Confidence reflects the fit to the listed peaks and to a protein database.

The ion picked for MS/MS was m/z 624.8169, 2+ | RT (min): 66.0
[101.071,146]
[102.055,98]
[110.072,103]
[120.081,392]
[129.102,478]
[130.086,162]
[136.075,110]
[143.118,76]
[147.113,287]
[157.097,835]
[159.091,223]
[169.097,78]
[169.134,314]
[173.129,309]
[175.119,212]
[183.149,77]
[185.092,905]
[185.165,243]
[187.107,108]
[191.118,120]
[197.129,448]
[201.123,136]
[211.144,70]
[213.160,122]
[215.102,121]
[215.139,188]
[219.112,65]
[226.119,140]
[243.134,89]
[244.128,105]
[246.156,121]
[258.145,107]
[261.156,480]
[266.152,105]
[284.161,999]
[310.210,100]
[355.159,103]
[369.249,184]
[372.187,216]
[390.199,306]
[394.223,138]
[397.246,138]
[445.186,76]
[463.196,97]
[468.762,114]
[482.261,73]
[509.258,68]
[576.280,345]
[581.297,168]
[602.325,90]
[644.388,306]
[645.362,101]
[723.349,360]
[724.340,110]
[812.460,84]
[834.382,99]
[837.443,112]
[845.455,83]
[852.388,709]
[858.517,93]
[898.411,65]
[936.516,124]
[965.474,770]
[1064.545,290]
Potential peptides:
- SPVIEFWENK	secure
Modifications: none
Chemical formula: C59H85N13O17
Precursor mass error: +0.5 ppm
Matched intensity: 73%
Organism: Bos taurus
Observed mass: 1247.619 Da
Residues whose order the peaks leave open: none
Peak annotations:
[101.071,146] <?>
[102.055,98] <immonium E>
[110.072,103] <?>
[120.081,392] <immonium F>
[129.102,478] <y1-H2O>
[130.086,162] <y1-NH3>
[136.075,110] <?>
[143.118,76] <?>
[147.113,287] <y1>
[157.097,835] <a2>
[159.091,223] <immonium W>
[169.097,78] <?>
[169.134,314] <PV-CO internal>
[173.129,309] <?>
[175.119,212] <?>
[183.149,77] <?>
[185.092,905] <b2>
[185.165,243] <VI-CO internal>
[187.107,108] <?>
[191.118,120] <?>
[197.129,448] <PV internal>
[201.123,136] <?>
[211.144,70] <?>
[213.160,122] <VI internal>
[215.102,121] <?>
[215.139,188] <IE-CO internal>
[219.112,65] <?>
[226.119,140] <?>
[243.134,89] <IE internal>
[244.128,105] <y2-NH3>
[246.156,121] <?>
[258.145,107] <?>
[261.156,480] <y2>
[266.152,105] <b3-H2O>
[284.161,999] <b3>
[310.210,100] <?>
[355.159,103] <?>
[369.249,184] <a4>
[372.187,216] <y3-H2O>
[390.199,306] <y3>
[394.223,138] <?>
[397.246,138] <b4>
[445.186,76] <EFW-H2O internal>
[463.196,97] <EFW internal>
[468.762,114] <?>
[482.261,73] <?>
[509.258,68] <?>
[576.280,345] <y4>
[581.297,168] <y9 2+>
[602.325,90] <?>
[644.388,306] <?>
[645.362,101] <?>
[723.349,360] <y5>
[724.340,110] <?>
[812.460,84] <?>
[834.382,99] <y6-H2O>
[837.443,112] <?>
[845.455,83] <?>
[852.388,709] <y6>
[858.517,93] <?>
[898.411,65] <?>
[936.516,124] <?>
[965.474,770] <y7>
[1064.545,290] <y8>

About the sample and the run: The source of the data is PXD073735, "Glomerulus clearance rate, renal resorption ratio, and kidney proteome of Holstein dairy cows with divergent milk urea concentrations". Sample: Bos taurus. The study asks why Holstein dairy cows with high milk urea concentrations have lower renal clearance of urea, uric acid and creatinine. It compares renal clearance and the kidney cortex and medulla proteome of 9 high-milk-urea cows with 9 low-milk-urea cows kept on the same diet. Protease: trypsin. Measured on Q Exactive HF.